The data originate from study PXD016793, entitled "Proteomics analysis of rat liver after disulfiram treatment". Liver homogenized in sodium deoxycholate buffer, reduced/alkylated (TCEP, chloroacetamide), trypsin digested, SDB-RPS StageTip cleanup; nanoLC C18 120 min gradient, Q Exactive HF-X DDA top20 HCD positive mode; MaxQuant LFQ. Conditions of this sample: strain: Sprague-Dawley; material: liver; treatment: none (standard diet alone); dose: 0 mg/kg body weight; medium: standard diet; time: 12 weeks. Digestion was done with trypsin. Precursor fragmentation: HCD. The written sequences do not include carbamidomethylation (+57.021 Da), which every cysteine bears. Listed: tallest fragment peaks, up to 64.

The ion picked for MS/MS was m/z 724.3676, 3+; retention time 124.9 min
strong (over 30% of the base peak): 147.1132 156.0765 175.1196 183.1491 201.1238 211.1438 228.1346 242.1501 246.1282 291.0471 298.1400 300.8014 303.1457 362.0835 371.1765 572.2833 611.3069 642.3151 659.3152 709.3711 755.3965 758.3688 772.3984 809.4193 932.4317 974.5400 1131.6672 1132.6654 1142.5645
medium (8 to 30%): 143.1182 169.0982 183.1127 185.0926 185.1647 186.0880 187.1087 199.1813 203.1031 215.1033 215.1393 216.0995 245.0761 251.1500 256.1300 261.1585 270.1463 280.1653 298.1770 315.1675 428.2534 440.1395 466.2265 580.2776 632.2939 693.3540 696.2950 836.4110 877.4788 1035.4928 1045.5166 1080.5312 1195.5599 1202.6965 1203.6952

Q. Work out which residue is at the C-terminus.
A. The residue is histidine (H).

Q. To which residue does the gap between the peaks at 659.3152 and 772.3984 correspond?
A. The distance between the peaks is 113.0832, which fits the residue mass of leucine or isoleucine (L/I), 113.0841.

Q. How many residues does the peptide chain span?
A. The peptide is 20 residues long.

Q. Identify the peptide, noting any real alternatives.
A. {"TTIQGQEISAPICISPTAFH": 0.99}

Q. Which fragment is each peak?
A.
156.0765	y_1
303.1457	y_2
572.2833	y_5
659.3152	y_6
772.3984	y_7
932.4317	y_8
1045.5166	y_9
1142.5645	y_10
203.1031	b_2
758.3688	b_7
185.0926	b_2-H2O
298.1770	b_3-H2O
256.1300	int SAP
270.1463	int PTA
371.1765	int PIC

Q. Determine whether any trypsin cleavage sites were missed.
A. No, none.